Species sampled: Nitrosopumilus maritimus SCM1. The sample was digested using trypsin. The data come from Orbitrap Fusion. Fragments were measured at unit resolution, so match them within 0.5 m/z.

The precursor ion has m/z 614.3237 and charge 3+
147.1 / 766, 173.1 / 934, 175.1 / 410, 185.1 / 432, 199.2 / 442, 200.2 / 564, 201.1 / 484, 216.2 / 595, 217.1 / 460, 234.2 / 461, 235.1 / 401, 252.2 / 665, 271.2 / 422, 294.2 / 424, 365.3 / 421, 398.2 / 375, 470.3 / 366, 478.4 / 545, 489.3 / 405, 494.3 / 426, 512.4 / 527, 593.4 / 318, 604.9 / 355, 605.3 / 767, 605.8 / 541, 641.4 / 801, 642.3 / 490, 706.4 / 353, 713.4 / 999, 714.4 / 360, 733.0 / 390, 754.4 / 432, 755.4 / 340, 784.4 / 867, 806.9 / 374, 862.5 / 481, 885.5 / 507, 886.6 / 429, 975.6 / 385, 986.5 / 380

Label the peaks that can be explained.
147.1 [y1] | 398.2 [y3] | 713.4 [y6] | 784.4 [y7] | 885.5 [y8] | 986.5 [y9] | 252.2 [b2] | 365.3 [b3] | 478.4 [b4] | 641.4 [b5] | 754.4 [b6] | 234.2 [b2-H2O] | 714.4 [y6 M+1]

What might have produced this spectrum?
NHILYITTTASLDHNK
Match confidence: confident
Alternatives: none in contention

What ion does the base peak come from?
Peak m/z 713.4 -> y6: the last 6 residues (SLDHNK), charge 1+.

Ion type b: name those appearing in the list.
b2, b3, b4, b5 and b6.

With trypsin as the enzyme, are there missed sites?
Missed sites: 0.